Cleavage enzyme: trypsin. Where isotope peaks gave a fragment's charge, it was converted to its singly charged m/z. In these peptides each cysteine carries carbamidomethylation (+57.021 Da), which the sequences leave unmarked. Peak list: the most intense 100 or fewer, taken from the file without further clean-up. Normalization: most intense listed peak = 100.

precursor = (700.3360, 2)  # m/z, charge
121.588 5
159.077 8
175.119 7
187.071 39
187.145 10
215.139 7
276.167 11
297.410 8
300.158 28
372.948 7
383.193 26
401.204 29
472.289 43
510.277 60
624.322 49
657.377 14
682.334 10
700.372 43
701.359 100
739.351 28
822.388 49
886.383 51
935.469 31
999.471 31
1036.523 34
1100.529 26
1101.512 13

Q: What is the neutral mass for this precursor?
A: Taking the proton mass 1.00728 off the m/z and then multiplying by 2 gives 1398.657 Da.

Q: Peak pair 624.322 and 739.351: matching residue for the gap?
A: Difference 115.029, in line with aspartate (D) (residue mass 115.027).

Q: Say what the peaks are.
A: 175.119 y1 +R; 276.167 y2 +T; 510.277 y4 +PH; 624.322 y5 +N; 739.351 y6 +D; 886.383 y7 +M[Oxidation]; 999.471 y8 +L; 1100.529 y9 +T; 187.071 b2 +DA; 300.158 b3 +L; 401.204 b4 +T; 822.388 y7-CH4SO; 935.469 y8-CH4SO; 1036.523 y9-CH4SO; 383.193 b4-H2O; 159.077 a2; 187.145 internal LT-CO; 215.139 internal LT

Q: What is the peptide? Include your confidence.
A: DALTLM[Oxidation]DNPHTR
ID confidence: very strong
Could also be: none

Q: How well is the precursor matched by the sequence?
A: Computed m/z 700.3354, giving +0.9 ppm error.

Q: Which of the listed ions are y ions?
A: y1, y2, y4, y5, y6, y7, y8 and y9.

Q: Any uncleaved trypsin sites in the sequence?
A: No missed cleavages.

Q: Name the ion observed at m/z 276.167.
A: Ion: y2. m/z: 276.167. Corresponds to the last 2 residues (TR), charge 1+.